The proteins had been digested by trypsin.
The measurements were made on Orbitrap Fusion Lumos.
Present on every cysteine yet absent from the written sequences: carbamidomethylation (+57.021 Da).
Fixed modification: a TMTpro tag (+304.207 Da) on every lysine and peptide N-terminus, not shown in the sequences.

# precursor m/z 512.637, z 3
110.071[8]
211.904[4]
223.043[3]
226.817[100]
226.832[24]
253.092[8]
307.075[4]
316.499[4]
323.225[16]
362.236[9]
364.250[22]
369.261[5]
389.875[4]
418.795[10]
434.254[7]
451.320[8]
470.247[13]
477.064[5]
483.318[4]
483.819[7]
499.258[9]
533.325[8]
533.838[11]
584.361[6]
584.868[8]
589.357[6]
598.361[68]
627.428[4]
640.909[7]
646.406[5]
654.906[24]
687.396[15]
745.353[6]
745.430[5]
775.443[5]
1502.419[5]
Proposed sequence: EVIEYFK
Posterior probability: 90%
Modifications: only the fixed ones; Elemental formula: C61[13C]14H116N10[15N]4O19; Calculated mass: 1534.8892 Da; Intensity explained: 7%; Backbone bonds with an ion: 5 of 6; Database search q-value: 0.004; Observed mass: 1534.889 Da
Assignments:
434.254	b1
451.320	y1
533.325	b2
646.406	b3
775.443	b4